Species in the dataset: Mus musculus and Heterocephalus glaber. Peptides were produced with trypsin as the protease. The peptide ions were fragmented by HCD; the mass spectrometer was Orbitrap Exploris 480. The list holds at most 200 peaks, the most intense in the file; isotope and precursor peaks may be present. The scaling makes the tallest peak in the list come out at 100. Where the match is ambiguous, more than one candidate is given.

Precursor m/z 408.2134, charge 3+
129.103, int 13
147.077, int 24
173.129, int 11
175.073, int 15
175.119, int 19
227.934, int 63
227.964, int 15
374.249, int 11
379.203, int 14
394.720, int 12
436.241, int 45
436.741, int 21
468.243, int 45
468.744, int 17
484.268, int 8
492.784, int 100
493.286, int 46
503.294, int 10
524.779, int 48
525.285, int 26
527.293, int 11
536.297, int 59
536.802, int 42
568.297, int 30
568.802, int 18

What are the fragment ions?
492.784 is y8-CH4SO 2+, 536.297 is y9-CH4SO 2+, 524.779 is y8 2+, 493.286 is y8-CH4SO 2+ iso1, 468.243 is y7 2+, 436.241 is y7-CH4SO 2+, 536.802 is y9-CH4SO 2+ iso1, 568.297 is y9 2+, 525.285 is y8 2+ iso1, 147.077 is a2, 436.741 is y7-CH4SO 2+ iso1, 175.119 is y1, 568.802 is y9 2+ iso1, 468.744 is y7 2+ iso1, 175.073 is b2, 379.203 is y9 3+, 394.720 is y6 2+, 527.293 is b5-CH4SO, 374.249 is y3, 503.294 is y4

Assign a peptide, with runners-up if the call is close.
SSLM(+15.99)REEAKR
How sure: 99%
Close rivals: -